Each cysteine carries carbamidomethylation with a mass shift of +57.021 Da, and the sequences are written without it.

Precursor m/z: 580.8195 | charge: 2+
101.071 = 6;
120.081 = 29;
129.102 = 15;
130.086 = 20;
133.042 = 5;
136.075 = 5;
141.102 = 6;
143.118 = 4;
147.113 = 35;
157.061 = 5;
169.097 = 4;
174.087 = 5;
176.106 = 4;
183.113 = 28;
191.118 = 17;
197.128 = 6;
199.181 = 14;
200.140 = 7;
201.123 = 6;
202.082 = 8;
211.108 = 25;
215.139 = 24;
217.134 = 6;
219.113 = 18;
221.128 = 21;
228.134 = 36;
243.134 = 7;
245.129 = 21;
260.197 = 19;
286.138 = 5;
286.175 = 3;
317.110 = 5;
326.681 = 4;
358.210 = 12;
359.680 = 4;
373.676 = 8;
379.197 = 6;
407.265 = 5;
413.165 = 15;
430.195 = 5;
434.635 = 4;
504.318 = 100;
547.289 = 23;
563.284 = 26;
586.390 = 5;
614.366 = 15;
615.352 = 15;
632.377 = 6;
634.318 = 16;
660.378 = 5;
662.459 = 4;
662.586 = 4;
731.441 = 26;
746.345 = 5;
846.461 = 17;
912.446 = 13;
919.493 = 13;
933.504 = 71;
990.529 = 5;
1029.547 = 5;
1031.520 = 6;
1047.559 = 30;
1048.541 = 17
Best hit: INSDVQPFIK (confidence 0.99)
PTMs: none
Monoisotopic mass: 1159.6237 Da
Bond coverage: 7 of 9
Protein: All trans-polyprenyl-diphosphate synthase PDSS2 (PDSS2, Q86YH6)
Observed mass: 1159.624 Da
Residues whose order the peaks leave open: I1-N2, S3-D4
Ions assigned:
| m/z | ion |
|---|---|
| 101.071 | imm. Q |
| 120.081 | imm. F |
| 129.102 | y1-18 |
| 130.086 | y1-17 |
| 147.113 | y1 |
| 174.087 | internal NS-28 |
| 200.140 | a2 |
| 202.082 | internal NS |
| 211.108 | b2-17 |
| 217.134 | internal PF-28 |
| 228.134 | b2 |
| 245.129 | internal PF |
| 260.197 | y2 |
| 317.110 | internal NSD |
| 358.210 | internal PFI |
| 407.265 | y3 |
| 413.165 | b4-17 |
| 430.195 | b4 |
| 504.318 | y4 |
| 615.352 | y5-17 |
| 632.377 | y5 |
| 731.441 | y6 |
| 933.504 | y8 |
| 1029.547 | y9-18 |

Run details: The sample was sourced from Homo sapiens. The sample: method: Q Exactive, LC-MS/MS. Cleavage enzyme: trypsin. Tandem mass spectra were obtained by HCD.